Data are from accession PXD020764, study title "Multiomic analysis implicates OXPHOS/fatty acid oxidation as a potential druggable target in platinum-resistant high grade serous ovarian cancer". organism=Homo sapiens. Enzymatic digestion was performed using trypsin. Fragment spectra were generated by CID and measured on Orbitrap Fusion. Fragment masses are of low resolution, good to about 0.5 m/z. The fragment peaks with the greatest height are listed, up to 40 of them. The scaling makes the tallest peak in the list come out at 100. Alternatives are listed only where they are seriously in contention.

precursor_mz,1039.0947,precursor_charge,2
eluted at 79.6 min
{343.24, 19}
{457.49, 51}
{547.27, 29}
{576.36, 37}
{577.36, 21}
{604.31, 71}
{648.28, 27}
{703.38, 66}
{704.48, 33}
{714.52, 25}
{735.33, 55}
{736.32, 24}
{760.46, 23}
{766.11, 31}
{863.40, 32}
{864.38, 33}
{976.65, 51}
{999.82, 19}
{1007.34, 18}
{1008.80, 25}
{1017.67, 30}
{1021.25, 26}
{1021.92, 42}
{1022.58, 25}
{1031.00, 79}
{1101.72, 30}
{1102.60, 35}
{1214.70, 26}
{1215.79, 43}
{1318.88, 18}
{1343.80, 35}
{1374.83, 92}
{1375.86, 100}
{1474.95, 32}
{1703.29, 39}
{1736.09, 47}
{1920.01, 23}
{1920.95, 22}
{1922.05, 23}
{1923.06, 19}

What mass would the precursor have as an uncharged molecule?
2076.175 Da [(m/z − 1.00728) × 2].

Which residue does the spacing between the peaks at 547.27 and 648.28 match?
The peaks are 101.01 apart, matching threonine (T) with residue mass 101.05.

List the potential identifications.
(+229.16)-INFVGGNK(+42.01)LQSTGNK(+229.16)
Match probability: 99%

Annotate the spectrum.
{"547.27": "y3 +GNK(+229.16)", "648.28": "y4 +T", "735.33": "y5 +S", "863.40": "y6 +Q", "976.65": "y7 +L", "1374.83": "y11", "343.24": "b1 +(+229.16)-I", "604.31": "b3 +NF", "703.38": "b4 +V", "760.46": "b5 +G", "1101.72": "b8 +GNK(+42.01)", "1214.70": "b9 +L", "766.11": "b12^2 +QST", "576.36": "a3", "1031.00": "parent-NH3^2", "704.48": "b4 isotope", "736.32": "y5 isotope"}

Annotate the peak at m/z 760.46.
The m/z 760.46 peak is b5, meaning the first 5 residues (INFVG), charge 1+.

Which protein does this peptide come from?
Zinc finger RNA-binding protein (ZFR, Q96KR1), residues 502 to 516.

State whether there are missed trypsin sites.
No.